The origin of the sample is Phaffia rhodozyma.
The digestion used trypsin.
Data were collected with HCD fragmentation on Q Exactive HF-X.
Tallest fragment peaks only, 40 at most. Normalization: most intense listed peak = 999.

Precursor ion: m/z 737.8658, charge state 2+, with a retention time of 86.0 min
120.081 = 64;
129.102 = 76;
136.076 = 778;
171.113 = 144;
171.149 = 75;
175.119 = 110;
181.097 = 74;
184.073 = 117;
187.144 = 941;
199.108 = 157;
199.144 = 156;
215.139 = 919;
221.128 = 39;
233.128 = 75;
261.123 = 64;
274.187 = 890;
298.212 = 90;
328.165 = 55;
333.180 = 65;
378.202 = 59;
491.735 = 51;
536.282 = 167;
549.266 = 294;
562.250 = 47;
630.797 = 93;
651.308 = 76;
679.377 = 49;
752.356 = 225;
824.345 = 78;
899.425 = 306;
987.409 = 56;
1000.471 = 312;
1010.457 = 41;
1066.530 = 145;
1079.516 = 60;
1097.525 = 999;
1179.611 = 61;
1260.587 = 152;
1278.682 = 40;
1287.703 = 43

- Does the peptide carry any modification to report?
  No modifications to list.

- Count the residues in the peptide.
  Peptide length = 12 residues.

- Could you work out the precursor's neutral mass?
  1473.717 Da, calculated as (m/z − 1.00728) × 2.

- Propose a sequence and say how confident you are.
  - TLYPTFTDFDVR [0.99]

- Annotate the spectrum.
  175.119: y1, 274.187: y2, 536.282: y4, 651.308: y5, 752.356: y6, 899.425: y7, 1000.471: y8, 1097.525: y9, 549.266: y9²⁺, 1260.587: y10, 630.797: y10²⁺, 215.139: b2, 378.202: b3, 491.735: y8-H2O²⁺, 1079.516: y9-H2O, 187.144: a2, 171.113: int PT-CO, 181.097: int PT-H2O, 199.108: int PT, 233.128: int YP-CO, 261.123: int YP, 562.250: int PTFTD, 120.081: immonium F, 136.076: immonium Y

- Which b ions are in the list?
  b2 and b3.

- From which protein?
  Casein kinase II subunit alpha (A0A0F7SU01), residues 122 to 133.